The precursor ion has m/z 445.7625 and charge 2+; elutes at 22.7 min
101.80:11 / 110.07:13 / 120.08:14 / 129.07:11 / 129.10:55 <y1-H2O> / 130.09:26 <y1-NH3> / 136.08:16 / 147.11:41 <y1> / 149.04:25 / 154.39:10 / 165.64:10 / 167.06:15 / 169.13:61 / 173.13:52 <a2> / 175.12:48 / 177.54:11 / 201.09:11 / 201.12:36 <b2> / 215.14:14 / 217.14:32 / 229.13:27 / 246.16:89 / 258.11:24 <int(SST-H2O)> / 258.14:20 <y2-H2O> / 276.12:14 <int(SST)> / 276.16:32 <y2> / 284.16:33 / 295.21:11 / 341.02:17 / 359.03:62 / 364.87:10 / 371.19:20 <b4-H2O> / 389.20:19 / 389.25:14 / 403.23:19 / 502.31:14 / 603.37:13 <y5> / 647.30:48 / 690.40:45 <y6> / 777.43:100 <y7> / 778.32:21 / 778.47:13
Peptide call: ISSTLIEK
Posterior probability: 0.99
Mods: none | Calculated mass: 889.5120 Da | Error: -1.8 ppm | Share of listed intensity explained: 41% | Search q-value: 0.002 | Measured neutral mass: 889.510 Da

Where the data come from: Recorded for this sample: organism: Plasmodium falciparum. Cleaved with trypsin. Fragmented using HCD.